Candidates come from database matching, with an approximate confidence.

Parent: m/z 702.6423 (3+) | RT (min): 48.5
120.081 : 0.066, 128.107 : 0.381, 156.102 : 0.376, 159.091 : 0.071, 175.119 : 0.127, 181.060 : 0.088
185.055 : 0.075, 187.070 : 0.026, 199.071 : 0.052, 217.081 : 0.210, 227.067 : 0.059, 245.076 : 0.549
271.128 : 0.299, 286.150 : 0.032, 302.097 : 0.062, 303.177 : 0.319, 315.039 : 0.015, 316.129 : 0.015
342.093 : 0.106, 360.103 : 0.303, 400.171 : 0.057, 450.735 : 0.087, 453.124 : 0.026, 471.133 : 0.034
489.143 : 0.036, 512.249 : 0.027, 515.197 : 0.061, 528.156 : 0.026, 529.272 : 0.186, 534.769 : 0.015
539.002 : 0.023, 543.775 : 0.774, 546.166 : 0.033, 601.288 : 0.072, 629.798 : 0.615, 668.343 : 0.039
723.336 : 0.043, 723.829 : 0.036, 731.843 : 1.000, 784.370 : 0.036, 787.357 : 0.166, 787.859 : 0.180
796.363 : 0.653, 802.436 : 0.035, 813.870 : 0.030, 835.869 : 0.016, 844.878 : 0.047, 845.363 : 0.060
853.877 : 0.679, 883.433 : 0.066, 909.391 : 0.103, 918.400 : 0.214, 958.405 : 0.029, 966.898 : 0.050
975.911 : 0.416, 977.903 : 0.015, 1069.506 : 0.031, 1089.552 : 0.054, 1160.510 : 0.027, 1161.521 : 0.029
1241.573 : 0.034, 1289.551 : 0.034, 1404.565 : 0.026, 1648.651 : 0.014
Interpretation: [+42.0106]-LDEDEGFGDWSQRPEQR
Estimated probability: 0.99
Other candidates: none
Mods: acetylation on the N-terminus; Chemical formula: C89H128N26O34; Monoisotopic mass: 2104.9086 Da; Mass error: -1.7 ppm; Intensity explained: 92%; Bond coverage: 12 of 16; From protein: Lymphocyte-specific protein 1 (LSP1, P33241); Neutral mass: 2104.905 Da; Order not fixed by the main ion series: G6-F7, S11-R13, P14-E15
Peak labels: 120.081: imm(F) | 128.107: a1 | 156.102: b1 | 159.091: imm(W) | 175.119: y1 | 187.070: internal-EG | 217.081: internal-DE-CO | 227.067: internal-DE-H2O | 245.076: internal-DE | 271.128: b2 | 286.150: y2-NH3 | 302.097: internal-DEG | 303.177: y2 | 342.093: internal-DED-H2O | 360.103: internal-DED | 400.171: b3 | 450.735: y7²⁺ | 489.143: internal-DEDE | 512.249: y4-NH3 | 515.197: b4 | 529.272: y4 | 534.769: y8-H2O²⁺ | 543.775: y8²⁺ | 601.288: y9²⁺ | 629.798: y10²⁺ | 668.343: y5-NH3 | 723.336: y12-NH3²⁺ | 731.843: y12²⁺ | 787.357: y13-H2O²⁺ | 787.859: y13-H2O²⁺ isotope | 796.363: y13²⁺ | 844.878: y14-H2O²⁺ | 845.363: y14-NH3²⁺ | 853.877: y14²⁺ | 883.433: y7-NH3 | 909.391: y15-H2O²⁺ | 918.400: y15²⁺ | 966.898: y16-H2O²⁺ | 975.911: y16²⁺ | 1069.506: y8-NH3 | 1241.573: y10-NH3

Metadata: The sample is from Homo sapiens. Note that fragmentation was by HCD.